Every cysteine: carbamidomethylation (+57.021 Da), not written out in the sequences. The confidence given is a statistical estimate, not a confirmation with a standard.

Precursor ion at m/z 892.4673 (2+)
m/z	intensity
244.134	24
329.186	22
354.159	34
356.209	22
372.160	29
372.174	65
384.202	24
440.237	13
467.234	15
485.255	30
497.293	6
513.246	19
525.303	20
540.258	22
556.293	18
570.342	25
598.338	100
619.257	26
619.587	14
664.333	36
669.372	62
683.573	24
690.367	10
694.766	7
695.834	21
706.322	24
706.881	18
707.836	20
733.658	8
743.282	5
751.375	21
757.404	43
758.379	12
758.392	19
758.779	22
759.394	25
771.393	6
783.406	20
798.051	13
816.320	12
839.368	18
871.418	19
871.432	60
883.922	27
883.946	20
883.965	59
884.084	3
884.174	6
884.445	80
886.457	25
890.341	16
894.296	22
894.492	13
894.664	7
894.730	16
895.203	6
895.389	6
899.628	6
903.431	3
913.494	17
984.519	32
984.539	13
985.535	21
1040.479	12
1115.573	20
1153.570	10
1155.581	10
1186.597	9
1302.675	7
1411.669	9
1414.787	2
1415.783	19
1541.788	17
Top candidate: EIEILAMLNHCSIIK
Certainty: 0.98
Modifications: only the fixed ones; Elemental formula: C78H134N20O23S2; Bonds covered: 9 of 14; Precursor neutral mass: 1782.920 Da; Residues whose order the peaks leave open: E1-I2, H10-S12, I13-K15
Fragment matches: b5+ = 598.338; b3+ = 372.174; b6+ = 669.372; y7+ = 871.432; prec-NH3++ = 883.965; y6+ = 757.404; b3-H2O+ = 354.159; b4+ = 485.255; a5+ = 570.342; b12++ = 706.322; y9+ = 1115.573; y12++ = 706.881; y13+ = 1541.788; b8+ = 913.494; y8+ = 984.539; b12+ = 1411.669; y10+ = 1186.597; y13++ = 771.393

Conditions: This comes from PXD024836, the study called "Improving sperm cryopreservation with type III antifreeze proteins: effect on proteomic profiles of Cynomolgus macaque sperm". Washed sperm were sonicated in lysis buffer, and protein was quantified by BCA and digested with trypsin. Peptides were separated on a 25 cm C18 column with a nanoElute UHPLC and analysed label-free on a timsTOF Pro in PASEF mode. Experimental condition: organism: Macaca fascicularis; material: sperm. The sample was digested using trypsin. Which instrument? timsTOF Pro.